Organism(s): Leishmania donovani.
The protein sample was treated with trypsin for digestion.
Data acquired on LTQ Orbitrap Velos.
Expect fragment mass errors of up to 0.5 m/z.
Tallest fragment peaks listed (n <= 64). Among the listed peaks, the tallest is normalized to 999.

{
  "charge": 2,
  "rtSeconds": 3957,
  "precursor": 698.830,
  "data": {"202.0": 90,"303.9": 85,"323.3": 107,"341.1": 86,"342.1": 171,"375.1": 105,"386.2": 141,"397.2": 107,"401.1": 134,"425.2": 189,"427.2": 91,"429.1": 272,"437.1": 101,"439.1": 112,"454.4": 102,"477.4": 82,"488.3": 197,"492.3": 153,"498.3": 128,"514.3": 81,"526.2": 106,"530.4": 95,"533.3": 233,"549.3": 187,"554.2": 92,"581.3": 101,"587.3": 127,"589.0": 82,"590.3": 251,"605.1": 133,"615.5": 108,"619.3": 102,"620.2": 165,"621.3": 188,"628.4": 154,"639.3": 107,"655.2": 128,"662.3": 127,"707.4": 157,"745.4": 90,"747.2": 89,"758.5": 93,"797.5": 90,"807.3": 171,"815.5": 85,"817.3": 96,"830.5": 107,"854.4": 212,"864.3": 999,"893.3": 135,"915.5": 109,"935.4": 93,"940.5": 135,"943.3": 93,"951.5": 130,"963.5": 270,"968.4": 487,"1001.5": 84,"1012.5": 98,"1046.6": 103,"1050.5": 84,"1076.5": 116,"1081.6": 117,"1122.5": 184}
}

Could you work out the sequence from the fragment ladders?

In neutral form, the 2+ precursor at m/z 698.830 has a mass of 1395.645 Da.

y series, reading in from the C-terminus, initial value water plus a proton (19.018):
y 375.1: +356.1 = residues not identified by this step
y 549.3: +174.2 = a gap consistent with S + S
y 620.2: +70.9 = A
y 707.4: +87.2 = S
y 854.4: +147.0 = F
y 968.4: +114.0 = N
y 1081.6: +113.2 = L/I
MH+ exceeds the last y ion by 315.1, corresponding to tentatively E + W, order unknown

The b series is read from the N-terminus and starts from a proton (1.007):
b2 202.0: +201.0 = tentatively N + S, order unknown
b4 429.1: +227.1 = tentatively A + R, or K/Q + V, or L/I + N, order unknown
b 935.4: +506.3 = residues not identified by this step

The complement of y 1081.6 lies 114.1 from b 202.0: N
The complement of y 549.3 lies 87.0 from b 935.4: S
The complement of y 375.1 lies 87.2 from b 935.4: S

Combined: <gap 201.0>NLNFSASS<gap 356.1>. These steps give only the mass of each gap. I and L are not distinguished.

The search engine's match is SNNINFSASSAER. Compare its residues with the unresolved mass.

201.0 = SN (calculated 201.075)
356.1 = AER (calculated 356.181)
Its calculated mass is 1395.638 Da, and the precursor gives 1395.645.

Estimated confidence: 0.99
Peaks accounted for:
y(3): 375.1
y(5): 549.3
y(6): 620.2
y(7): 707.4
y(8): 854.4
y(9): 968.4
y(10): 1081.6
b(2): 202.0
b(4): 429.1
b(9): 935.4
b(5)-NH3: 526.2
b(11)-NH3: 1076.5
a(4): 401.1